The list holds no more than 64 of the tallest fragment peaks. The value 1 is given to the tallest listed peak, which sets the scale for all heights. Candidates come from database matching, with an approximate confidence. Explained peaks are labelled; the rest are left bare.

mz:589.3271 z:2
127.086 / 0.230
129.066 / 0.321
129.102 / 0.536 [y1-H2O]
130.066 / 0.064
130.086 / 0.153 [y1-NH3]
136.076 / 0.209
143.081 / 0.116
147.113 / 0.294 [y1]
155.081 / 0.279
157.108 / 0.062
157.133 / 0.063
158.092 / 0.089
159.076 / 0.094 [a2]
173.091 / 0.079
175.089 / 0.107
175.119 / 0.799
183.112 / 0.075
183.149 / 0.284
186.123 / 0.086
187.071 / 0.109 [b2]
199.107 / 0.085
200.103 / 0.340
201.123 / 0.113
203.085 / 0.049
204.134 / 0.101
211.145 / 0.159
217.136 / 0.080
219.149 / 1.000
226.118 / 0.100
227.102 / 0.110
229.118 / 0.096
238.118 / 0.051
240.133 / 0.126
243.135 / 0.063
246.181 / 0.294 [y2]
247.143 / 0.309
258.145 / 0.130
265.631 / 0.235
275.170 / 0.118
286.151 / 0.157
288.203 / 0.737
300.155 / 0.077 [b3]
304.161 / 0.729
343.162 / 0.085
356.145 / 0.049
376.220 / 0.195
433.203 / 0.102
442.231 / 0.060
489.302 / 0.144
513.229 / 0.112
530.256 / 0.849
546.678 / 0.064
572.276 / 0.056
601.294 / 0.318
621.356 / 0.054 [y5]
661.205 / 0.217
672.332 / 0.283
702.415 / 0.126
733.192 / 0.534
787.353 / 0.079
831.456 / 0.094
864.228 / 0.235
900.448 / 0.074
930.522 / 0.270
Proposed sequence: DAIEKIFDVK
Certainty: 0.90
Modified residues: none; Precursor mass error: +0.5 ppm; Explained intensity: 12%; Backbone bonds with an ion: 5 of 9; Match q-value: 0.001; Source protein: Large ribosomal subunit protein uL23 (rplW, A0A0B6ANY5); Residues: 41-50; Order not shown by the fragments: D1-A2, E4-K5, I6-D8
Probably co-isolated: FVVENVLTAGK (2+, m/z 588.83): y2 204.134, b2 247.143, y3 275.170, y4 376.220, y5 489.302, y7 702.415, y8 831.456, y9 930.522

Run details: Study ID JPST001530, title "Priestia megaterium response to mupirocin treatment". Biological source: Priestia megaterium NBRC 15308 = ATCC 14581. Sample conditions: strain: NBRC 15308 (ATCC 14581). The sample was digested using trypsin. Recorded on Q Exactive.